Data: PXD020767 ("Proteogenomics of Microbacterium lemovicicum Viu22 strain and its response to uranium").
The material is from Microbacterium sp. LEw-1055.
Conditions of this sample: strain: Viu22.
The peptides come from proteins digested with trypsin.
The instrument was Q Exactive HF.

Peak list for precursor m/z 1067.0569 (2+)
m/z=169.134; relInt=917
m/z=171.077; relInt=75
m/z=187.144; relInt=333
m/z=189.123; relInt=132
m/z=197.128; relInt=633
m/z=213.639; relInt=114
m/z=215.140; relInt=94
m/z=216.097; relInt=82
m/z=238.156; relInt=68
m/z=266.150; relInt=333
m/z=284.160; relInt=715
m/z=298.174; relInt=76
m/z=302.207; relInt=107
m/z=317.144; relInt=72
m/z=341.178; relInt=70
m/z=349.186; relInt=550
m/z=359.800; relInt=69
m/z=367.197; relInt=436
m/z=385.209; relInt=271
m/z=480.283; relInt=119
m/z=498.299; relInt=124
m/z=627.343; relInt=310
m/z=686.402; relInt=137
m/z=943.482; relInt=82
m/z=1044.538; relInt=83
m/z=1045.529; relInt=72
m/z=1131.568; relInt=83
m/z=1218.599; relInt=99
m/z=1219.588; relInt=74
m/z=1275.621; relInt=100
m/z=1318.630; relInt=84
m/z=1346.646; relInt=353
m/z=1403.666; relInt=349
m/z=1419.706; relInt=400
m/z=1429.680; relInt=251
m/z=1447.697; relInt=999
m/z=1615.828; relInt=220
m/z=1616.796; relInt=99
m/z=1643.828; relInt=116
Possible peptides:
#1 LRDLETTNTSSGATPVSTIGL	99%
Modified residues: none
Bonds covered: 12 of 20
Order taken from the database: L1-L4, T6-N8, P15-V16, S17-T18, G20-L21
Annotated peaks: 1447.697 is b14, 284.160 is PVS internal, 1419.706 is a14, 1346.646 is b13, 266.150 is PVS-H2O internal, 627.343 is b5, 385.209 is TPVS internal, 1429.680 is b14-H2O, 1615.828 is a16, 686.402 is y7, 189.123 is y2, 498.299 is b4, 1643.828 is b16, 302.207 is y3, 1275.621 is b12, 1218.599 is b11, 1131.568 is b10, 1044.538 is b9, 216.097 is SGA internal, 943.482 is b8, 298.174 is TPV internal, 317.144 is TTN internal